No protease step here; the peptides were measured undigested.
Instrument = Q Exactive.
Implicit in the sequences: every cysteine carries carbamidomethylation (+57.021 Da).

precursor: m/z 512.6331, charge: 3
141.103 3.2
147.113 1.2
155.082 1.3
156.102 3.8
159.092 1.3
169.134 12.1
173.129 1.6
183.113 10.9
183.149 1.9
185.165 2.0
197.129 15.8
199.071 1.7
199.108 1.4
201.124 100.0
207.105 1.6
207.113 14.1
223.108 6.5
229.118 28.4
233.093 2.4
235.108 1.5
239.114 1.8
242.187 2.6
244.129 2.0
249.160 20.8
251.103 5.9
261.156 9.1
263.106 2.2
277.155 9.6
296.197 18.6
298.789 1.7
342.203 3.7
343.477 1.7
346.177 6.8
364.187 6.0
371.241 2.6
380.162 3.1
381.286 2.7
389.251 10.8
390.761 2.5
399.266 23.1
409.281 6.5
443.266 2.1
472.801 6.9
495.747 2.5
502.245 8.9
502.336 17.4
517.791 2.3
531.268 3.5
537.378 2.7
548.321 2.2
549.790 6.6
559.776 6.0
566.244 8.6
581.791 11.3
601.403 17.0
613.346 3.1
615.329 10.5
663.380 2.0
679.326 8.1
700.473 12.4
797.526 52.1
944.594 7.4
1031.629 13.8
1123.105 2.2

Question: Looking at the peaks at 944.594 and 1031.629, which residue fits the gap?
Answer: Between the peaks lies a gap of 87.035, matching serine (S), for which the residue mass is 87.032.

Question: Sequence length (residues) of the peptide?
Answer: Its length is 13 residues.

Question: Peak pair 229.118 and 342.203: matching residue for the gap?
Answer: It works out to 113.085, which fits leucine or isoleucine (L/I) (residue mass 113.084).

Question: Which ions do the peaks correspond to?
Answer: y1 +K (147.11); y2 +N (261.16); y3 +K (389.25); y4 +I (502.34); y5 +V (601.40); y6 +V (700.47); y7 +P (797.53); y7++ (399.27); y8 +F (944.59); y8++ (472.80); y9 +S (1031.63); b2 +DL (229.12); b3 +L (342.20); y2-NH3 (244.13); y3-H2O (371.24); a2 (201.12); PV-CO internal (169.13); PV internal (197.13); SF-CO internal (207.11); YS-CO internal (223.11); YS-H2O internal (233.09); SF internal (235.11); IK internal (242.19); LY-CO internal (249.16); YS internal (251.10); LY internal (277.16); PVV internal (296.20); LYS-H2O internal (346.18); LYS internal (364.19); PVVI internal (409.28); FPVV internal (443.27); PVVIK internal (537.38)

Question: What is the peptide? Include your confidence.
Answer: DLLYSFPVVIKNK [high]